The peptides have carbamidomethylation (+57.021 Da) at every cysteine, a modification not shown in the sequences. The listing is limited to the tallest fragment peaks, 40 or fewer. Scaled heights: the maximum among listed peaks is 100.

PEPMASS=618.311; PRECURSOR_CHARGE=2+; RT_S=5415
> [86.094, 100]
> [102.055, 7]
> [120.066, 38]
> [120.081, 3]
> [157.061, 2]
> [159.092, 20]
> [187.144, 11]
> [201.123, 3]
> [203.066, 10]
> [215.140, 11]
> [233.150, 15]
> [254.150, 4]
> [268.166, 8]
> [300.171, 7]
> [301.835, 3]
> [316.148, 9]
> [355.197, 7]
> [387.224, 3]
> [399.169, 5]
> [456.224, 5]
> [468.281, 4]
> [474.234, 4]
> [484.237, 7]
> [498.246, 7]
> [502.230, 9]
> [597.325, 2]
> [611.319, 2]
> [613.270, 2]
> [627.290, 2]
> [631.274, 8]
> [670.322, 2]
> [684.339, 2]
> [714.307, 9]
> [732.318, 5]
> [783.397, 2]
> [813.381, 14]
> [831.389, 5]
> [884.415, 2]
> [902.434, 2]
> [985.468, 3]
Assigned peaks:
m/z 120.066: y1+
m/z 159.092: imm(W)
m/z 233.150: y2+
m/z 813.381: b7-H2O+
m/z 215.140: y2-H2O+
m/z 203.066: b2+
m/z 714.307: b6-H2O+
m/z 502.230: b4+
m/z 316.148: b3+
m/z 631.274: b5+
m/z 300.171: internal-LW
m/z 102.055: y1-H2O+
m/z 732.318: b6+
m/z 831.389: b7+
m/z 474.234: a4+
m/z 387.224: y4-H2O+
m/z 201.123: internal-TV
m/z 985.468: b9-H2O+
m/z 884.415: b8-H2O+
m/z 613.270: b5-H2O+
m/z 902.434: b8+
Rank 1: SDLWETVATIT
Estimated confidence: 0.99
Intensity explained: 51% | Bonds covered: 9 of 10 | From protein: Beta-glucosidase cel3A (SMACR_05638, A0A8S8ZIP8) | Taxon: Sordaria macrospora | Neutral mass: 1234.607 Da | Specificity: one end was not made by the enzyme

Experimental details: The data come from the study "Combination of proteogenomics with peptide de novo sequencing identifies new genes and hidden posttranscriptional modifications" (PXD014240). Origin (species): Sordaria macrospora. Experimental condition: strain: R19027 (wild type); genotype: wild type; genome: PRJNA391581; material: mycelium; time: 7 days; medium: BMM liquid medium; method: trypsin digestion, pH 8. Digest: trypsin.